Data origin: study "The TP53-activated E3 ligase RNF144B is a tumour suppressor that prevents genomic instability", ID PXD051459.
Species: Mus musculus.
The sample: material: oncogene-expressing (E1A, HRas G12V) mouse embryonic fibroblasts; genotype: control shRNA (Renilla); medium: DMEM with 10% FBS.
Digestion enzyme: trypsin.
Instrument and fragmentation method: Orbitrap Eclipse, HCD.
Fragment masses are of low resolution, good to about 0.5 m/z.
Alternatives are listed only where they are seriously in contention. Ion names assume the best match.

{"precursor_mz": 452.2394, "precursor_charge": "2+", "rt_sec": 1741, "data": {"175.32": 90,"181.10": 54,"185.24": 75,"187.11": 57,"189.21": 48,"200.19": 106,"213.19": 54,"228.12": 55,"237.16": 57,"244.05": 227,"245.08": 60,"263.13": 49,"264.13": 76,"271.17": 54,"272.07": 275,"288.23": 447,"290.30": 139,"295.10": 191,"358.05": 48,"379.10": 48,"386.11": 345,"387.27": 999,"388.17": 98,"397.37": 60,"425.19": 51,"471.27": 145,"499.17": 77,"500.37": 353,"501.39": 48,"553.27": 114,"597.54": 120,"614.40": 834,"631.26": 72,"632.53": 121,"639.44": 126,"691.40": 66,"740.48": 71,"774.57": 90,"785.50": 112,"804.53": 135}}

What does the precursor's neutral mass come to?
(m/z − 1.00728) × 2 = 902.464 Da.

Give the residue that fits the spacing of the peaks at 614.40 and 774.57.
Peak-to-peak difference 160.17; matches cysteine (C) with carbamidomethylation, residue mass 160.03.

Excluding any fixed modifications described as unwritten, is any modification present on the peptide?
The answer is yes: carbamidomethylation on C2.

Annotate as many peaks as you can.
175.32 = y1, 288.23 = y2, 387.27 = y3, 500.37 = y4, 614.40 = y5, 774.57 = y6, 290.30 = b2, 271.17 = y2-NH3, 272.07 = b2-H2O, 386.11 = b3-H2O, 499.17 = b4-H2O, 388.17 = y3+i, 501.39 = y4+i

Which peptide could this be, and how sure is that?
EC[Carbamidomethyl]NIVIR (prob. 99%)

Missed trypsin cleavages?
No, none.

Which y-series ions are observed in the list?
y1, y2, y3, y4, y5 and y6.

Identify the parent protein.
Interferon-induced helicase C domain-containing protein 1 (Ifih1, Q8R5F7), residues 800 to 806.

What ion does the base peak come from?
The ion observed at m/z 387.27 is y3. It represents the last 3 residues (VIR), charge 1+.